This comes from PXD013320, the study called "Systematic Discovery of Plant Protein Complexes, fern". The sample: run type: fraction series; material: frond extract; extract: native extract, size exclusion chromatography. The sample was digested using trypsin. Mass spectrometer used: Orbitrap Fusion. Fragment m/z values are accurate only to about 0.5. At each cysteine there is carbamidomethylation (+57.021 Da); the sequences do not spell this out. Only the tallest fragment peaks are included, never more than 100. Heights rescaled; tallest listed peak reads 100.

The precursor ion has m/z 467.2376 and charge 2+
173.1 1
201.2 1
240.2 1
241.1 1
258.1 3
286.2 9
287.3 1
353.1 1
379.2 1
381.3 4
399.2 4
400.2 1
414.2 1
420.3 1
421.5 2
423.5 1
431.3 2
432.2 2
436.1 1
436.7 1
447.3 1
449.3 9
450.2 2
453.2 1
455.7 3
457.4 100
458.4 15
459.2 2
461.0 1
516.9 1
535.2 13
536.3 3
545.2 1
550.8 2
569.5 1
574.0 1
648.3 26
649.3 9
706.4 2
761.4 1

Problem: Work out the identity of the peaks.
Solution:
535.2 y4
648.3 y5 +L
286.2 b3 +DGL
399.2 b4 +L
258.1 a3
400.2 b4 isotope
536.3 y4 isotope
649.3 y5 isotope

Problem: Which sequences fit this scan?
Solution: DGLLDWSK (0.98)

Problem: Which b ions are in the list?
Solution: b3 and b4.

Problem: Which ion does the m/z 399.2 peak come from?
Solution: The signal at m/z 399.2 is annotated b4: the first 4 residues (DGLL), charge 1+.

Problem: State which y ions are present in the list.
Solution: y4 and y5.